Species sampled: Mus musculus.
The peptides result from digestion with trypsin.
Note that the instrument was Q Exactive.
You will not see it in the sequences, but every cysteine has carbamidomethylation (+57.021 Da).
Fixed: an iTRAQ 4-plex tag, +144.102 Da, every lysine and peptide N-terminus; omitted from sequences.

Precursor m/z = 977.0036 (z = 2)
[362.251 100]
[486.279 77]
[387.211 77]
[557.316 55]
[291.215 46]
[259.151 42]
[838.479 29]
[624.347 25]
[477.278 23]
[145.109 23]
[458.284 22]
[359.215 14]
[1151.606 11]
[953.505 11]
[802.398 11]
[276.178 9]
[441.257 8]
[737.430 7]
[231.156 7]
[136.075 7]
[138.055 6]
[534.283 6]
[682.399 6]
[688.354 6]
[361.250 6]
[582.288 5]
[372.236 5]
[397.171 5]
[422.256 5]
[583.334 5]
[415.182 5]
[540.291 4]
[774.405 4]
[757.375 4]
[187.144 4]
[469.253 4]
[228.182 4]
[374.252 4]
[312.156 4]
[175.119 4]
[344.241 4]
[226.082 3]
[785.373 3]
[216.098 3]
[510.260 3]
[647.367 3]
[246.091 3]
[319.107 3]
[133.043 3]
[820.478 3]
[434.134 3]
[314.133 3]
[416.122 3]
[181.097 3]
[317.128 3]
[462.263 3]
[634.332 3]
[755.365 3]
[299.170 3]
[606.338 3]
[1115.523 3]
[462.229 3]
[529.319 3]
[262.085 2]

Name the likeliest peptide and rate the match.
1. NQVAMNPTN[Deamidated]TIFDAK: 0.99

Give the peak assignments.
362.251 -> y2 | 486.279 -> b3 | 387.211 -> b2 | 557.316 -> b4 | 291.215 -> y1 | 259.151 -> b1 | 838.479 -> y6 | 624.347 -> y4 | 477.278 -> y3 | 145.109 -> whole tag | 458.284 -> a3 | 359.215 -> a2 | 1151.606 -> y9 | 953.505 -> y7 | 802.398 -> b6 | 737.430 -> y5 | 231.156 -> a1 | 688.354 -> b5 | 415.182 -> internal-PTN[Deamidated]T | 540.291 -> b4-NH3 | 774.405 -> a6 | 469.253 -> b3-NH3 | 344.241 -> y2-H2O | 785.373 -> b6-NH3 | 246.091 -> internal-MN | 314.133 -> internal-PTN[Deamidated] | 317.128 -> internal-AMN | 299.170 -> internal-QVA | 606.338 -> y4-H2O | 1115.523 -> b9 | 529.319 -> a4

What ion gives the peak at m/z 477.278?
You are looking at y3 at m/z 477.278, which corresponds to the last 3 residues (DAK), charge 1+.

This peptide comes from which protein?
Heat shock-related 70 kDa protein 2 (Hspa2, P17156), residues 58 to 72 (other genes whose proteins hold it: 1).

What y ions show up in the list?
y1, y2, y3, y4, y5, y6, y7 and y9.

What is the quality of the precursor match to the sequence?
+0.5 ppm, based on a calculated m/z of 977.0031.